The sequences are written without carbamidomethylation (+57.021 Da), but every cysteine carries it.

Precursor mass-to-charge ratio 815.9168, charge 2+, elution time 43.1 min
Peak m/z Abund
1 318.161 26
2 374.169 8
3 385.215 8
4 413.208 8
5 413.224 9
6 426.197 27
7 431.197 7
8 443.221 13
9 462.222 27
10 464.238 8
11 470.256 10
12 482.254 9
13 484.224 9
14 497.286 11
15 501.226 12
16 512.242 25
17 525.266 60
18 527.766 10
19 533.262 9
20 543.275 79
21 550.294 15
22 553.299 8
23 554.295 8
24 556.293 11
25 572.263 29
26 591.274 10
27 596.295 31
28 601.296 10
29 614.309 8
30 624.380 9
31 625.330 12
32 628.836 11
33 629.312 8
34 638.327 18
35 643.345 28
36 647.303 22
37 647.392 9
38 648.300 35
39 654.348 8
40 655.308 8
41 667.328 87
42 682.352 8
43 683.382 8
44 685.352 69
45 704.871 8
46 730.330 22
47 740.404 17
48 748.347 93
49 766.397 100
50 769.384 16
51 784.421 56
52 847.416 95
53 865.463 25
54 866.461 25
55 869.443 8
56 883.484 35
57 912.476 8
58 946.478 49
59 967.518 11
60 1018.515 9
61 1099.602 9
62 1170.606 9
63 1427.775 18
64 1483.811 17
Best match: LDNTVAAVVTGGASGLGE
Estimated probability: 99%
PTMs: none; Formula: C68H115N19O27; Calculated monoisotopic mass: 1629.8210 Da; Mass error: -1.2 ppm; Matched intensity: 67%; Bond coverage: 9 of 17; Protein's organism: Caulobacter vibrioides; Observed mass: 1629.819 Da; Specificity: one end was not made by the enzyme; Residues the ladder does not order: L1-V5, S14-G15, L16-E18
What each peak is:
  766.397 b8-H2O
  847.416 y10
  748.347 y9
  667.328 b7-H2O
  543.275 b5
  685.352 b7
  525.266 b5-H2O
  784.421 b8
  946.478 y11
  883.484 b9
  596.295 b6-H2O
  572.263 y7-H2O
  426.197 b4-H2O
  462.222 y5
  318.161 y3
  866.461 b9-NH3
  865.463 b9-H2O
  647.303 y8
  730.330 y9-H2O
  967.518 b10-NH3
  533.262 y6
  614.309 b6

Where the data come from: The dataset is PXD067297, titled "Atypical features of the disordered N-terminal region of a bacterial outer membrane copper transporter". In terms of species, the sample is from Caulobacter vibrioides NA1000. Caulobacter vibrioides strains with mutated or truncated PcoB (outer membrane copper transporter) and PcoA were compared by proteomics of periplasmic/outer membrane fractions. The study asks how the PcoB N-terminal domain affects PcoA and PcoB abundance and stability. The sample: strain: NA1000; medium: PYE. Proteolytic enzyme: trypsin. The instrument used was timsTOF Pro.